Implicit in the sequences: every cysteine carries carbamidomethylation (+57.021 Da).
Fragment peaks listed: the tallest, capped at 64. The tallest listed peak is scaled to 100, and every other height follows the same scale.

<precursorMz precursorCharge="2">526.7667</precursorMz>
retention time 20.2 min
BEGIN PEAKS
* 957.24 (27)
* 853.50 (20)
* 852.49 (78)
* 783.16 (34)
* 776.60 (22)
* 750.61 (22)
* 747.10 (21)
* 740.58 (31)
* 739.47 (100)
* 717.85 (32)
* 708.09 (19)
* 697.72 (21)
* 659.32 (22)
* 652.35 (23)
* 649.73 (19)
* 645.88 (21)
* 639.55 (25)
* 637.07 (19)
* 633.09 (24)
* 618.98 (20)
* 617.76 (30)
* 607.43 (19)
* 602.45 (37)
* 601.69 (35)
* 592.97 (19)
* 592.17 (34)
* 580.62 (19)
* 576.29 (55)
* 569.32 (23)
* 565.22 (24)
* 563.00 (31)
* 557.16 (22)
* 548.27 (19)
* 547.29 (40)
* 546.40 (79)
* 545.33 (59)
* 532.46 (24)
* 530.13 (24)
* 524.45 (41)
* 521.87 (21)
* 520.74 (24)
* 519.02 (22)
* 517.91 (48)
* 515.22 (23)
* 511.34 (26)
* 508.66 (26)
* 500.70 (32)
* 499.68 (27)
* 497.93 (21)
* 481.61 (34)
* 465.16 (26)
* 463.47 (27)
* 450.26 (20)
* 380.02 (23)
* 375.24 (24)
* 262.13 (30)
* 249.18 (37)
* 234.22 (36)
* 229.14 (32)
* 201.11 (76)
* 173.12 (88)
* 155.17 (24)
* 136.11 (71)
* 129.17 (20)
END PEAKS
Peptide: AEIYSNIDK [almost certain, 99%]
Modifications: none; Chemical formula: C46H73N11O17; Calculated monoisotopic mass: 1051.5186 Da; Share of listed intensity explained: 31%; Bond coverage: 5 of 8; Source protein: 3-dehydroquinate synthase (aroB, P57604)
Ion assignments: 129.17 is y1-H2O, 136.11 is imm Y, 173.12 is a2, 201.11 is b2, 262.13 is y2, 375.24 is y3, 517.91 is precursor-H2O^2, 576.29 is y5, 739.47 is y6, 740.58 is y6 13C, 852.49 is y7, 853.50 is y7 13C

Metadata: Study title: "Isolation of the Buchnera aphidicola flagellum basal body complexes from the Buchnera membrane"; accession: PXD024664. Organism: Buchnera aphidicola str. APS (Acyrthosiphon pisum). Experimental condition: strain: APS (symbiont of Acyrthosiphon pisum); material: Buchnera cells isolated from pea aphids; host: Acyrthosiphon pisum line LSR1, 4th instar. Cleavage enzyme: trypsin. Spectra were acquired on Orbitrap Fusion. Fragment m/z values are accurate only to about 0.5.